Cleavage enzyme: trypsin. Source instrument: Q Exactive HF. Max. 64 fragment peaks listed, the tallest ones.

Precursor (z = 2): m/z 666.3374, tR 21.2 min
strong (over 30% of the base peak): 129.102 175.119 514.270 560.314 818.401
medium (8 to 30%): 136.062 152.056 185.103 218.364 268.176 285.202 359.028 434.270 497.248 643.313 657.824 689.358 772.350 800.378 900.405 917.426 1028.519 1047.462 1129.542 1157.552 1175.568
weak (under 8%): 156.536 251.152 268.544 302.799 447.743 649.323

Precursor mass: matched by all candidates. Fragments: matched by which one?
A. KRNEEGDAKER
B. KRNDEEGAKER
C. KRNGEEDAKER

KRNDEEGAKER, choice B.

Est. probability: 99%
Assignments: y(1) at 175.119, b(2)-NH3 at 268.176, b(2) at 285.202, b(4)-NH3 at 497.248, b(4) at 514.270, y(5) at 560.314, b(5) at 643.313, p-NH3^2 at 657.824, y(6) at 689.358, b(6) at 772.350, y(7)-H2O at 800.378, y(7) at 818.401, b(8) at 900.405, b(9) at 1028.519, y(9) at 1047.462, b(10) at 1157.552